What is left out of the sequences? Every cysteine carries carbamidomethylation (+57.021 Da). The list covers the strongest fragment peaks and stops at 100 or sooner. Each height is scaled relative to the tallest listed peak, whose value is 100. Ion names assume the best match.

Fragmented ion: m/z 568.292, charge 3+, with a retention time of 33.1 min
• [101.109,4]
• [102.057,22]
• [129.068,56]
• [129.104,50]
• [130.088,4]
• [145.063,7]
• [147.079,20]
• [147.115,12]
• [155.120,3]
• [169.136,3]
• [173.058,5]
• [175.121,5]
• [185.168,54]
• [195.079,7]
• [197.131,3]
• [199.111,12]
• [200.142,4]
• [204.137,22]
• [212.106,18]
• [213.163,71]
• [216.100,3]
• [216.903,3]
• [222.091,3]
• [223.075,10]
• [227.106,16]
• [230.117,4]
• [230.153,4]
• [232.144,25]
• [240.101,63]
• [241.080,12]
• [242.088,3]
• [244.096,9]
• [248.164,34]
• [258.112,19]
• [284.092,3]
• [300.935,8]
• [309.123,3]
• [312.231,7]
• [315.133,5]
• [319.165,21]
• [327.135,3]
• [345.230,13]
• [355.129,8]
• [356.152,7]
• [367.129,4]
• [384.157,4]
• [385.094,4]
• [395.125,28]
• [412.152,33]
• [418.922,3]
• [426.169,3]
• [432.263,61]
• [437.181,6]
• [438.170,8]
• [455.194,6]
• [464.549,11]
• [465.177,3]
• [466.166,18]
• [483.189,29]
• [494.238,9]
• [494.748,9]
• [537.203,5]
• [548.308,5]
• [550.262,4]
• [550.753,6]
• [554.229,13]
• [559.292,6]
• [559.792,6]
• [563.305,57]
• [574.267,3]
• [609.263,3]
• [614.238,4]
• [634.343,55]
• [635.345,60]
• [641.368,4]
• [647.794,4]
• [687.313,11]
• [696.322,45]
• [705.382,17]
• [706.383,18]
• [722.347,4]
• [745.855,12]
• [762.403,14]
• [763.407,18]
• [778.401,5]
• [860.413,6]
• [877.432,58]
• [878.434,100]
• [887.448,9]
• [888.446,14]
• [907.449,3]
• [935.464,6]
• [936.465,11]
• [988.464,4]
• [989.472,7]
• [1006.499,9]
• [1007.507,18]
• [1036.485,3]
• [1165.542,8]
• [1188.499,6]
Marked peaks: b2 = 213.163, a2 = 185.168, y1-18 = 129.104, y12^2 = 696.322, imm. E = 102.057, y2 = 204.137, y3 = 319.165, y13^2 = 745.855, y1 = 147.115, y12-18^2 = 687.313, y12^3 = 464.549, y10 = 1165.542, b3 = 312.231, y7 = 778.401, y5 = 548.308, y1-17 = 130.088, imm. K = 101.109, y11^2 = 647.794, y9 = 1036.485, y8 = 907.449, y10-18^2 = 574.267
Likeliest peptide: VLVPEEEETETKN(deam)GK, 0.99
Calculated mass: 1701.8309 Da | Share of listed intensity explained: 24% | Backbone bonds with an ion: 11 of 14 | Source protein: Transcription termination/antitermination protein NusG (nusG, A0A1D2L4X2) | Taxon: Brochothrix thermosphacta | Order not fixed by the main ion series: V1-L2, T9-E10, T11-K12

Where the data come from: Experimental condition: material: bacterial cells; medium: meat simulation medium; time: exponential growth phase. The protease here was trypsin. The peptide ions were fragmented by HCD; the mass spectrometer was Q Exactive HF-X.